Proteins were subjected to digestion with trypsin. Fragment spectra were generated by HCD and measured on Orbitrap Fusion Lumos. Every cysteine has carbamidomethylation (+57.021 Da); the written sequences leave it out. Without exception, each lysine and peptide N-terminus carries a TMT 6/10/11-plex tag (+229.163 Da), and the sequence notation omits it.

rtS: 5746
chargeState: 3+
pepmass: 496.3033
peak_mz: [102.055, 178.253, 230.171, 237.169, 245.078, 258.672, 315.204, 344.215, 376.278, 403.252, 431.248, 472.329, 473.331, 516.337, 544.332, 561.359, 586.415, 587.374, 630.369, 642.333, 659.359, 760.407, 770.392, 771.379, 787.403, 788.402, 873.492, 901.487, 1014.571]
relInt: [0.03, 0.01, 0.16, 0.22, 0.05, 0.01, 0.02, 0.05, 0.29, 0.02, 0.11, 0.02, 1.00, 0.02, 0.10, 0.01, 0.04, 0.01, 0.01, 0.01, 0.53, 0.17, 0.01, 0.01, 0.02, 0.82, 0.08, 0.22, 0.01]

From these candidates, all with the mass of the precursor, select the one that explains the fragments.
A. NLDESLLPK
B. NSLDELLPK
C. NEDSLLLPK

Answer: B, NSLDELLPK. Tally of matched b and y ions: 8 for A, 11 for B and 8 for C.

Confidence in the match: almost certain
Peak annotations:
102.06,immonium E
230.17,whole tag
237.17,y2++
245.08,DE internal
344.22,b1
376.28,y1
403.25,a2
431.25,b2
473.33,y2
516.34,a3
544.33,b3
586.42,y3
642.33,b4-NH3
659.36,b4
760.41,a5
770.39,b5-H2O
771.38,b5-NH3
788.40,b5
873.49,a6
901.49,b6
1014.57,b7